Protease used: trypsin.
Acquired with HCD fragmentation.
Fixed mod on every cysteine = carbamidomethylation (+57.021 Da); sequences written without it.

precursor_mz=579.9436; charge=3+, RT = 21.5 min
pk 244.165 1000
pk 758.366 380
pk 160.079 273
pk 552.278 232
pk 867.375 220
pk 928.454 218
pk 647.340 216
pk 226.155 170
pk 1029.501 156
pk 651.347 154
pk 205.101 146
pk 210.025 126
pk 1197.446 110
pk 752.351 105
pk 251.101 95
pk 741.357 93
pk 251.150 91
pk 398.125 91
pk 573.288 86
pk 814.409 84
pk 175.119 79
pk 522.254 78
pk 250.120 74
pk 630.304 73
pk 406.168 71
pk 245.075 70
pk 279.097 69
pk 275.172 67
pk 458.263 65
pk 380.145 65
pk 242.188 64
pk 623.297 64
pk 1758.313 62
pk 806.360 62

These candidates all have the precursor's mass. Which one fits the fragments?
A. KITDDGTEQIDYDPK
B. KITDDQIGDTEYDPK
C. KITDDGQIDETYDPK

Option C: KITDDGQIDETYDPK.

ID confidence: 99%
Peaks accounted for: y2-H2O at 226.155 | b2 at 242.188 | y2 at 244.165 | internal DE at 245.075 | internal YD-CO at 251.101 | internal YD at 279.097 | internal TYD at 380.145 | b4 at 458.263 | y4 at 522.254 | b5 at 573.288 | y5 at 623.297 | b6 at 630.304 | y6 at 752.351 | b7 at 758.366 | y7 at 867.375
Apparently also in the isolation window: MTNYVNYGAK, 2+, precursor 580.77. Ions: y3 at 275.172 | y5 at 552.278 | y6 at 651.347 | y7 at 814.409 | y8 at 928.454 | y9 at 1029.501